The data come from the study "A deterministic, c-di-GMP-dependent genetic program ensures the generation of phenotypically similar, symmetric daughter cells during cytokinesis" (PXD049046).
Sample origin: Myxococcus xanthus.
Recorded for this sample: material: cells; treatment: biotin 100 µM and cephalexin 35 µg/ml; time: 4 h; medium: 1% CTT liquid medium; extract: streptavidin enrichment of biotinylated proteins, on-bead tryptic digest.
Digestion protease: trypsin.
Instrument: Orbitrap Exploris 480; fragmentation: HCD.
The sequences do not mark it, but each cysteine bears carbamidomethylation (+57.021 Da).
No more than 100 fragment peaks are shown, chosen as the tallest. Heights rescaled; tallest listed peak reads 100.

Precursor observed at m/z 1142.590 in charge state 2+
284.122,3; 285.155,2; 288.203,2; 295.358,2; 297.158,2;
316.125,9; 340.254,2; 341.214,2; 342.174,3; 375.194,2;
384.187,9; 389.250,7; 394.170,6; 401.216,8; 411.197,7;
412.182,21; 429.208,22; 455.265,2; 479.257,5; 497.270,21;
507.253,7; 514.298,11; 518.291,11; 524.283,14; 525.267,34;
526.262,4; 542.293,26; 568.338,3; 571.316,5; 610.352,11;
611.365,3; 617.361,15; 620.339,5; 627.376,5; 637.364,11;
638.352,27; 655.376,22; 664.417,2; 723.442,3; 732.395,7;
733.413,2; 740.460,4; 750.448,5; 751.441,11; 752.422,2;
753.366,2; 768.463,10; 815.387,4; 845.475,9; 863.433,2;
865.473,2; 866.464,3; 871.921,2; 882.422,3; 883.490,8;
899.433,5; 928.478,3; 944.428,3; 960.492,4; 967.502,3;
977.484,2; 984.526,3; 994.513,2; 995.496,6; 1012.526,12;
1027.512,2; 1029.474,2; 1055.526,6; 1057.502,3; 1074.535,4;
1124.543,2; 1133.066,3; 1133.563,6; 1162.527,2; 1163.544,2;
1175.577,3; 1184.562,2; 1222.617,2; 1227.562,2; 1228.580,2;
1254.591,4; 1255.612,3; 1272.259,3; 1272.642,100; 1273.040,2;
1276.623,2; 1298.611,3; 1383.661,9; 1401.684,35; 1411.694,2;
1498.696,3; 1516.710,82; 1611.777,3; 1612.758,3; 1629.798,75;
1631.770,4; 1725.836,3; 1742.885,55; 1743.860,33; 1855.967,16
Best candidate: SGGNLLLLDEPTNDLDVETLR [0.99]
Modifications: none | Chemical formula: C97H162N26O37 | Calculated monoisotopic mass: 2283.1594 Da | Explained intensity: 76% | Precursor neutral mass: 2283.165 Da | Order taken from the database: S1-N4, L20-R21
Explained peaks:
1272.642 y11
1516.710 y13
1629.798 y14
1742.885 y15
1401.684 y12
525.267 b6-NH3
638.352 b7-NH3
542.293 b6
429.208 b5
655.376 b7
412.182 b5-NH3
1855.967 y16
617.361 y5
524.283 b6-H2O
1012.526 b10
637.364 b7-H2O
751.441 b8-NH3
514.298 a6
518.291 y4
768.463 b8
845.475 y7
316.125 b4
1383.661 y12-H2O
401.216 a5
883.490 b9
411.197 b5-H2O
732.395 y6
389.250 y3
995.496 b10-NH3
750.448 b8-H2O
1074.535 y9
960.492 y8
342.174 int GGNL
866.464 b9-NH3
1175.577 y10
1611.777 y14-H2O
1255.612 y11-NH3
1725.836 y15-NH3
928.478 y16++
1498.696 y13-H2O
1612.758 y14-NH3
1057.502 y9-NH3
865.473 b9-H2O
994.513 b10-H2O
288.203 y2
285.155 int GNL
863.433 y15-NH3++